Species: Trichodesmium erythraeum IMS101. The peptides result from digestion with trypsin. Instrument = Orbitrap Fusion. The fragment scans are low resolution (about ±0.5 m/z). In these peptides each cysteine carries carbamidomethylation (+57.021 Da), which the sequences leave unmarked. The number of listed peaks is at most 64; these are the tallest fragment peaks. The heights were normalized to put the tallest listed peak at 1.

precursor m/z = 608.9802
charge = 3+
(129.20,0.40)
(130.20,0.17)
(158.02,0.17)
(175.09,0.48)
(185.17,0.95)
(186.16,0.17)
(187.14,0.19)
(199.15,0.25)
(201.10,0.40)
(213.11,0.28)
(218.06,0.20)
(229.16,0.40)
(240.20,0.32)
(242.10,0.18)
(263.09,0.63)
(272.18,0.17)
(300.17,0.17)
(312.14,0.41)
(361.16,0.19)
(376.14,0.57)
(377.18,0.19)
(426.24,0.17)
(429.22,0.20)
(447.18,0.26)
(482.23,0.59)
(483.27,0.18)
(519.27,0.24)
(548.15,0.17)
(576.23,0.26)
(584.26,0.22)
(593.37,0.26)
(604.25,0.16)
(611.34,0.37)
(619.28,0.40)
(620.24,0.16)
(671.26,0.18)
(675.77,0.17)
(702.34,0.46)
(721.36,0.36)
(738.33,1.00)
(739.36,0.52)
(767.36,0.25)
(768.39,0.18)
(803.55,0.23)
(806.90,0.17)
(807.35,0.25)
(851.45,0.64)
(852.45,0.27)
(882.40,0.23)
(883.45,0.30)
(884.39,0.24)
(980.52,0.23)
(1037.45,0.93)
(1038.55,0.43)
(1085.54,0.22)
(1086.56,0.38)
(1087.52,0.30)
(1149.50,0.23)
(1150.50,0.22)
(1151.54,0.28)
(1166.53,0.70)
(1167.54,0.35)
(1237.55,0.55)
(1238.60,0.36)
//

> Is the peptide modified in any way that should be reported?
Yes. On the peptide: oxidation on M3.

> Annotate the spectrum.
y1 +R: 175.09
y2 +H: 312.14
y4 +GL: 482.23
y6 +QQ: 738.33
y7 +I: 851.45
y7++: 426.24
y8 +E: 980.52
y9 +G: 1037.45
y9++: 519.27
y10 +E: 1166.53
y10++: 584.26
y11 +A: 1237.55
y11++: 619.28
y12++ +L: 675.77
y14++ +M(+15.99)D: 807.35
y15+++ +I: 576.23
b2 +VI: 213.11
y1-NH3: 158.02
y6-NH3: 721.36
y10-NH3: 1149.50
a2: 185.17
a4: 447.18
y4 isotope: 483.27
y6 isotope: 739.36
y7 isotope: 852.45
y9 isotope: 1038.55
y10 isotope: 1167.54
y11 isotope: 1238.60

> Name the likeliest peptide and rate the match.
VIM(+15.99)DLAEGEIQQGLHR (99%)

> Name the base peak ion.
What appears at m/z 738.33 is y6, namely the last 6 residues (QQGLHR), charge 1+.

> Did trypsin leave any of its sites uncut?
Zero.